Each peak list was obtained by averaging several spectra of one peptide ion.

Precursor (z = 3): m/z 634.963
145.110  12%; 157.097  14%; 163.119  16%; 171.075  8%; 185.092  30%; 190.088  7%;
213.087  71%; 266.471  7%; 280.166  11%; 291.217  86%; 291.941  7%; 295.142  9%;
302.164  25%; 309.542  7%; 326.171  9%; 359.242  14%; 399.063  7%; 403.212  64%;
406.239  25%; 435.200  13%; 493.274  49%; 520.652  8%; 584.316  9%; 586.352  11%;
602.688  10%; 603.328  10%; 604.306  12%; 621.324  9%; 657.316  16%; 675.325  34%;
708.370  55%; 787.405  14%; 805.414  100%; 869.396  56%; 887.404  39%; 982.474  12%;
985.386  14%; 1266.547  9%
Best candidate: (itraq4)-LTSS(ph)C(cam)PDLPSQSDK(itraq4) (low); or (itraq4)-LTS(ph)SC(cam)PDLPSQSDK(itraq4) (low)
Positional isomers that this scan does not fully resolve.
Peak labels for the first candidate:
tag ion	145.110
internal PS-CO	157.097
internal PS	185.092
internal PD	213.087
y1	291.217
y4-H2O++	302.164
internal PDL	326.171
b2	359.242
y6++	403.212
y2	406.239
y3	493.274
y4-H2O	603.328
y4-NH3	604.306
y4	621.324
b5-H3PO4	675.325
y5	708.370
y6-H2O	787.405
y6	805.414
b7-H3PO4	887.404
b7	985.386

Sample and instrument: Sample origin: Mus musculus. Spectra were acquired by HCD fragmentation.